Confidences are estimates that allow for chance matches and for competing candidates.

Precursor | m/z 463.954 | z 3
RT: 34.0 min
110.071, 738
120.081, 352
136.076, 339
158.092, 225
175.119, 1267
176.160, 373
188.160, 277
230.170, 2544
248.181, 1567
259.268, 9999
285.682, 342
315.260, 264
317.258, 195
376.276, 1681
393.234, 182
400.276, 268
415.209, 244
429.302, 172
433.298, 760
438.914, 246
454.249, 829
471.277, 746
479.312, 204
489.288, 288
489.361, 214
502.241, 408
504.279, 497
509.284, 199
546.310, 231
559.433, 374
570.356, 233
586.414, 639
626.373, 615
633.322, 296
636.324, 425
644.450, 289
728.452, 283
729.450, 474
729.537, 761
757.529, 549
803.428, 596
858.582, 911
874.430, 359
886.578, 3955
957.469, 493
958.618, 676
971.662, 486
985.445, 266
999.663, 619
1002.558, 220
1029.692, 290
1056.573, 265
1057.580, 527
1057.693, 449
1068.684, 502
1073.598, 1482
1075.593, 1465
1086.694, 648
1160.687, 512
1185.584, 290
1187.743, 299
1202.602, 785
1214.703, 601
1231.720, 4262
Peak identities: [(175.119, "y1"), (504.279, "y4"), (633.322, "y5"), (803.428, "y7"), (644.450, "b2"), (757.529, "b3"), (886.578, "b4"), (999.663, "b5"), (1086.694, "b6"), (158.092, "y1-NH3"), (1068.684, "b6-H2O"), (559.433, "a1"), (729.537, "a3"), (858.582, "a4"), (971.662, "a5"), (230.170, "cleaved tag")]
Proposed sequence: [+229.1629]-K[+229.1629]GIEISER
Match confidence: almost certain
Chemical formula: C55[13C]8H110N14[15N]2O18
Intensity explained: 28%
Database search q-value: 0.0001
Protein's organism: Bacillus subtilis
Residues whose order the peaks leave open: none

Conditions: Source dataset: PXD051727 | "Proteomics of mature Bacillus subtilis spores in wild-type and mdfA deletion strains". Sample from Bacillus subtilis PY79. The sample: strain: PY79; material: mature spores; extract: high pH reversed-phase peptide fraction; fraction: 5. Cleavage enzyme: trypsin. Source instrument: Orbitrap Fusion.